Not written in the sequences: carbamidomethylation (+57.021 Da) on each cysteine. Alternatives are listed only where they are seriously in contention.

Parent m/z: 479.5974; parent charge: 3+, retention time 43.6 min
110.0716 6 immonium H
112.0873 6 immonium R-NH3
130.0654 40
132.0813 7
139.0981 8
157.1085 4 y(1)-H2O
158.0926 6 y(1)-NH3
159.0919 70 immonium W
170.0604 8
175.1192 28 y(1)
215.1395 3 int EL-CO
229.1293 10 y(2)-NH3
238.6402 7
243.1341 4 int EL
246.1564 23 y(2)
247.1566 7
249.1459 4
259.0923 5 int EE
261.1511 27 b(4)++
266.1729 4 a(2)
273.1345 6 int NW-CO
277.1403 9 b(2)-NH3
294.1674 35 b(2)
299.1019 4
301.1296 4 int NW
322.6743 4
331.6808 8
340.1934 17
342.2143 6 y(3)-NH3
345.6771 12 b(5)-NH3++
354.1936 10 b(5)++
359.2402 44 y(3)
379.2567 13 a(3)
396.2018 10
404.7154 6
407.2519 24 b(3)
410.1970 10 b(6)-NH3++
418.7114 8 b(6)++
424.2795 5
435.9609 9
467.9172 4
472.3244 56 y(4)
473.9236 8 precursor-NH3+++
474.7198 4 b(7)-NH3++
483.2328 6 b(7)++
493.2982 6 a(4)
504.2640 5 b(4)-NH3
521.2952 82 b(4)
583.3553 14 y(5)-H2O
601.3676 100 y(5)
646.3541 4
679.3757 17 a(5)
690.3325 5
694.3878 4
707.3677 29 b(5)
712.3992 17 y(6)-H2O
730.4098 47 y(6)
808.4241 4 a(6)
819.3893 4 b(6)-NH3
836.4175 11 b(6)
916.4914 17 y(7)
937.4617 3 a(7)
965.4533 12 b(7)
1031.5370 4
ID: RHINWEELLAR 99%
PTMs: none
Chemical formula: C64H101N21O17
Theoretical neutral mass: 1435.7684 Da
Precursor mass error: +1.3 ppm
Share of listed intensity explained: 83%
Residues the ladder does not order: R1-H2

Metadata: This sample is of Homo sapiens origin. The method of fragmentation was HCD.